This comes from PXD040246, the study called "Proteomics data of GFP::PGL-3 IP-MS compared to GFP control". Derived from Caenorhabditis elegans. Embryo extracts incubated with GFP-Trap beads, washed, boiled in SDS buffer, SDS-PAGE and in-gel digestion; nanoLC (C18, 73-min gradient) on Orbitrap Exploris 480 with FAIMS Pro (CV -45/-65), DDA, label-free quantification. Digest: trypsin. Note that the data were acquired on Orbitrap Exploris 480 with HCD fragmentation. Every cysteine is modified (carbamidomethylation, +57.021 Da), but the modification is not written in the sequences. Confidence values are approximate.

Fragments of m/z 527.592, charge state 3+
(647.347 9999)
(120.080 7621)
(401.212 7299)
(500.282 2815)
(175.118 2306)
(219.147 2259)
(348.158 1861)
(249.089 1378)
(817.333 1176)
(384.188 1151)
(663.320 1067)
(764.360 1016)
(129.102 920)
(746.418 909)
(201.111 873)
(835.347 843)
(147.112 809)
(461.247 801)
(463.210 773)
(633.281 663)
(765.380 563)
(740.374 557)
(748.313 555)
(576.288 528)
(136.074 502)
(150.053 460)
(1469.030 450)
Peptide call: TM(ox)VLGDDSVFVPER [99%]
PTMs: oxidation on M2 | Chemical formula: C68H109N17O24S | Monoisotopic mass: 1579.7552 Da | Explained intensity: 80% | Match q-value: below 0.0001 | From protein: Mitotic checkpoint serine/threonine-protein kinase bub-1 (bub-1, Q21776) | Precursor neutral mass: 1579.754 Da | Residues whose order the peaks leave open: T1-M2, G5-D6, P12-E13
Ion assignments:
647.347	y5
120.080	Imm-F
401.212	y3
500.282	y4
175.118	y1
348.158	b3
249.089	b2
817.333	b8-H2O
384.188	y3-NH3
746.418	y6
201.111	y3^2
835.347	b8
461.247	b4
633.281	b6
748.313	b7